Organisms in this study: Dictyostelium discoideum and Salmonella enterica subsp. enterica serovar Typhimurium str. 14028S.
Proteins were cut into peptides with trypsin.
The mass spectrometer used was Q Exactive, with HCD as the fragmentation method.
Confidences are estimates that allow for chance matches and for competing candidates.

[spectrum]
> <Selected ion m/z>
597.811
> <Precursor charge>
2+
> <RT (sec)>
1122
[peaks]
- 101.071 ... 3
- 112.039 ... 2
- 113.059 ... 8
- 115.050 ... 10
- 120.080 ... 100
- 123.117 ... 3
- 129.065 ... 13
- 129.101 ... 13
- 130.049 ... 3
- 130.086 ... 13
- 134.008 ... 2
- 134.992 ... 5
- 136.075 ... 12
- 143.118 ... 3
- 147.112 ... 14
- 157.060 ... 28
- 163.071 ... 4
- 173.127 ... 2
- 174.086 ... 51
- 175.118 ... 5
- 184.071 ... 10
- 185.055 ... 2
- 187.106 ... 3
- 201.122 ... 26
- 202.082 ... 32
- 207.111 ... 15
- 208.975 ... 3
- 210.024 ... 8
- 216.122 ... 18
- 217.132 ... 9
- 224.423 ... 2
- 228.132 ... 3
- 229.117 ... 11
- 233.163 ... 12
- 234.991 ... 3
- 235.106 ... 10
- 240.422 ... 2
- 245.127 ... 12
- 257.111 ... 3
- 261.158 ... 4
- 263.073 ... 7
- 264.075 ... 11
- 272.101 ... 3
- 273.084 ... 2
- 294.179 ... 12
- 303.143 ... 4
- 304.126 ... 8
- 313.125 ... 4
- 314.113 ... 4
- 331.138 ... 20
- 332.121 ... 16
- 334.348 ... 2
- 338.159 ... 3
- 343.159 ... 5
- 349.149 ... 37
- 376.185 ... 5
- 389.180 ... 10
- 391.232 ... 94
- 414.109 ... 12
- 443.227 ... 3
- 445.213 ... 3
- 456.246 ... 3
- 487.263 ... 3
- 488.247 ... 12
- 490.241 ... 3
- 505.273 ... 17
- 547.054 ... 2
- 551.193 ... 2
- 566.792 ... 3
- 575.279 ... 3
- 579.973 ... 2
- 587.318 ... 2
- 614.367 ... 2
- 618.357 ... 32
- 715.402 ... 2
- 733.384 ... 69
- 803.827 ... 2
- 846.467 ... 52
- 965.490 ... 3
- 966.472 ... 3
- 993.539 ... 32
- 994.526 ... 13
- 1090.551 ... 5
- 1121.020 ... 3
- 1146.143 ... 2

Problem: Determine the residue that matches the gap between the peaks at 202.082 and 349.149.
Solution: Observed 147.067, residue mass 147.068, matched to phenylalanine (F).

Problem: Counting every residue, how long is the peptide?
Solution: Peptide length = 10 residues.

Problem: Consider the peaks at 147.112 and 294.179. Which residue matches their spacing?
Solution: The difference is 147.067, which corresponds to phenylalanine (F), residue mass 147.068.

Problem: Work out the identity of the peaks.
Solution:
* 147.112 = y1
* 294.179 = y2
* 391.232 = y3
* 505.273 = y4
* 618.357 = y5
* 733.384 = y6
* 846.467 = y7
* 993.539 = y8
* 202.082 = b2
* 349.149 = b3
* 129.101 = y1-H2O
* 130.086 = y1-NH3
* 487.263 = y4-H2O
* 488.247 = y4-NH3
* 184.071 = b2-H2O
* 185.055 = b2-NH3
* 331.138 = b3-H2O
* 332.121 = b3-NH3
* 174.086 = a2
* 201.122 = ID-CO internal
* 207.111 = SF-CO internal
* 217.132 = PF-CO internal
* 228.132 = LN internal
* 229.117 = ID internal
* 233.163 = FI-CO internal
* 235.106 = SF internal
* 245.127 = PF internal
* 261.158 = FI internal
* 343.159 = DLN internal
* 376.185 = FID internal
* 456.246 = IDLN internal
* 120.080 = imm(F)

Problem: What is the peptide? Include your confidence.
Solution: NSFIDLNPFK, 99%

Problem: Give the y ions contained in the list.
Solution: y1, y2, y3, y4, y5, y6, y7 and y8.